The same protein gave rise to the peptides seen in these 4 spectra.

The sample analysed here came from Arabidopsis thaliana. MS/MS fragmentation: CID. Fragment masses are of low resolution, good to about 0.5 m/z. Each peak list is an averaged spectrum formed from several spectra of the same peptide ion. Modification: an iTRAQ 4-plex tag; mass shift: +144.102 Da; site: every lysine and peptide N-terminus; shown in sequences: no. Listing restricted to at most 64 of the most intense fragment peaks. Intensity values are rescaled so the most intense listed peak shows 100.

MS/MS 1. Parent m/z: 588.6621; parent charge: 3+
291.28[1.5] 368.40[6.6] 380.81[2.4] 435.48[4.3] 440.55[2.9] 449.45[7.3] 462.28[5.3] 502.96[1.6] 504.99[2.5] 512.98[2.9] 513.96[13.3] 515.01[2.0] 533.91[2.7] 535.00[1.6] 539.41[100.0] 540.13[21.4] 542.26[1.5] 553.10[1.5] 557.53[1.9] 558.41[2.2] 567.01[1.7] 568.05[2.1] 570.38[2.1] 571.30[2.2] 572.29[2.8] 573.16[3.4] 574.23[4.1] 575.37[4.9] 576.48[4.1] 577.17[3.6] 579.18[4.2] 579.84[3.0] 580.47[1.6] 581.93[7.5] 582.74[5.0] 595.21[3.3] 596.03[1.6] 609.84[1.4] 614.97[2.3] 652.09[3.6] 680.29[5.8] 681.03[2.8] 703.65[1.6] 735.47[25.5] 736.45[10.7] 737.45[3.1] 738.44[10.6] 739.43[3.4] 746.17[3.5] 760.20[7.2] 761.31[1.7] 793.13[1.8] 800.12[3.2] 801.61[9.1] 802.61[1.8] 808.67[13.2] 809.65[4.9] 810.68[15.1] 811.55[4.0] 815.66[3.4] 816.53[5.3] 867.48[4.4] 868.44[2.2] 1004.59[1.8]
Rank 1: TLKEHEYIGMVR
Confidence in the match: very strong, 99%
Could also be: none
Annotated peaks:
462.28  y(4)+
575.37  y(5)+ +I
738.44  y(6)+ +Y
867.48  y(7)+ +E
380.81  b(4)++
513.96  b(6)++ +HE
652.09  b(8)++ +YI
739.43  y(6)+ isotope
868.44  y(7)+ isotope

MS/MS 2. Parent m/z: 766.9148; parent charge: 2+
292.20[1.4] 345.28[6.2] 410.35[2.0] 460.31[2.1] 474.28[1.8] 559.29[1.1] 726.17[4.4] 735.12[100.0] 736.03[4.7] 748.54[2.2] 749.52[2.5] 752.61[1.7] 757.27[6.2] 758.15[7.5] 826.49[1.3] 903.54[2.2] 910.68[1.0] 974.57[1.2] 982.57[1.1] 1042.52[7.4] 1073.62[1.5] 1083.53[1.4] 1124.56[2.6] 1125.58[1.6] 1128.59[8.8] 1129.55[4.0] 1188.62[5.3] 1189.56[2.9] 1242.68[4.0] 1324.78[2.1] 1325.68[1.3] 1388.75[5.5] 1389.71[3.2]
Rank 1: M(+15.99)ISPSNIAVDIGR
Confidence in the match: very strong, 99%
Could also be: none
Annotated peaks:
345.28  y(3)+ +IGR
460.31  y(4)+ +D
559.29  y(5)+ +V
1128.59  y(11)+
292.20  b(1)+ +M(+15.99)
903.54  b(7)+
974.57  b(8)+ +A
1073.62  b(9)+ +V
1188.62  b(10)+ +D
474.28  b(3)-H2O+
758.15  precursor-H2O++
1129.55  y(11)+ isotope
1189.56  b(10)+ isotope

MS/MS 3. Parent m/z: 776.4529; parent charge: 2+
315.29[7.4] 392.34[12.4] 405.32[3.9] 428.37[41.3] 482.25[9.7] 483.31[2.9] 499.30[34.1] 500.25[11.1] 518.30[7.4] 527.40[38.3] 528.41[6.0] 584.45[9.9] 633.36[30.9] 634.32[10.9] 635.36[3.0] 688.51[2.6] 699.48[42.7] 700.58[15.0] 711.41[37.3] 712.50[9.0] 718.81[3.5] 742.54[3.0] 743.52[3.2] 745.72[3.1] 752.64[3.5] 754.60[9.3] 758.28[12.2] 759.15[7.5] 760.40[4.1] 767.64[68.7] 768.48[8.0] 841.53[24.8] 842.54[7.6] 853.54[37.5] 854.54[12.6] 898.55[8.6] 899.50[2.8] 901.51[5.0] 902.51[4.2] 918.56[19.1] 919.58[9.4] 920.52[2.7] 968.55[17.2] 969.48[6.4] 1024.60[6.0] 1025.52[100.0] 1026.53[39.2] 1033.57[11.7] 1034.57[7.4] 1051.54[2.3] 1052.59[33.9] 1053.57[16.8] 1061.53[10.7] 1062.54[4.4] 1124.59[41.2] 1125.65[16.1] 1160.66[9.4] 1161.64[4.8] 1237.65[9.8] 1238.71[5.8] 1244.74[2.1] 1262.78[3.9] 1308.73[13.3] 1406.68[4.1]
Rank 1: VALVGDAAGYVTK
Confidence in the match: very strong, 99%
Could also be: none
Annotated peaks:
392.34  y(2)+ +TK
711.41  y(5)+ +GYV
853.54  y(7)+ +AA
968.55  y(8)+ +D
1025.52  y(9)+ +G
1124.59  y(10)+ +V
1237.65  y(11)+ +L
1308.73  y(12)+ +A
315.29  b(2)+ +VA
428.37  b(3)+ +L
527.40  b(4)+ +V
584.45  b(5)+ +G
699.48  b(6)+ +D
841.53  b(8)+ +AA
898.55  b(9)+ +G
1061.53  b(10)+ +Y
1160.66  b(11)+ +V
1244.74  b(12)-NH3+
499.30  a(4)+
742.54  a(7)+
1033.57  a(10)+
767.64  precursor-H2O++
528.41  b(4)+ isotope
700.58  b(6)+ isotope
712.50  y(5)+ isotope
842.54  b(8)+ isotope
854.54  y(7)+ isotope
899.50  b(9)+ isotope
969.48  y(8)+ isotope
1026.53  y(9)+ isotope
1062.54  b(10)+ isotope
1125.65  y(10)+ isotope
1161.64  b(11)+ isotope
1238.71  y(11)+ isotope

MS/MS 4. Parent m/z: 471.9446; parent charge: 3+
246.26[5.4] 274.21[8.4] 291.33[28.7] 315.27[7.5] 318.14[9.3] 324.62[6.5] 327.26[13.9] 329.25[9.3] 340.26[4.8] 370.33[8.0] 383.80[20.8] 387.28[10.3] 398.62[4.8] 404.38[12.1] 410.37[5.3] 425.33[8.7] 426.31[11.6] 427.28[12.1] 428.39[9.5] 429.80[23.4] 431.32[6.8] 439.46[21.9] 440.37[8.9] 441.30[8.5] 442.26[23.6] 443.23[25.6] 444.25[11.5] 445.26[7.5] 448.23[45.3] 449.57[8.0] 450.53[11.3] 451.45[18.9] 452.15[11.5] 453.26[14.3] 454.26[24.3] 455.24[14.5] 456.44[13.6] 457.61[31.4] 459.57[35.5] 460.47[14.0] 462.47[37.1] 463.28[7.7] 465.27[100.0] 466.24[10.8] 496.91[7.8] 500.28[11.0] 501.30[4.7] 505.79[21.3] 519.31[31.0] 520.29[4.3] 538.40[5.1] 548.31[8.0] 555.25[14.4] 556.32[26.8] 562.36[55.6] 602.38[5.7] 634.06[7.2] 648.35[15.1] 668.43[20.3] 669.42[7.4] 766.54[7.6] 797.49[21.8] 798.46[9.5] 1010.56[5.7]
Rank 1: VAPGSPLEDIK
Confidence in the match: very strong, 99%
Could also be: none
Annotated peaks:
291.33  y(1)+ +K
404.38  y(2)+ +I
519.31  y(3)+ +D
648.35  y(4)+ +E
324.62  y(4)++
429.80  y(6)++ +PL
315.27  b(2)+ +VA
556.32  b(5)+ +PGS
327.26  b(6)++ +P
766.54  b(7)+ +L
383.80  b(7)++
448.23  b(8)++ +E
1010.56  b(9)+ +D
505.79  b(9)++
562.36  b(10)++ +I
274.21  y(1)-NH3+
387.28  y(2)-NH3+
538.40  b(5)-H2O+
439.46  b(8)-H2O++
496.91  b(9)-H2O++
520.29  y(3)+ isotope

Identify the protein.
Geranylgeranyl diphosphate reductase, chloroplastic (CHLP, Q9CA67).

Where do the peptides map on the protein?
MISPSNIAVDIGR (122-134), TLKEHEYIGMVR (135-146), VALVGDAAGYVTK (328-340), VAPGSPLEDIK (433-443).

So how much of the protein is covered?
The covered part amounts to 49 of 467 residues (10%).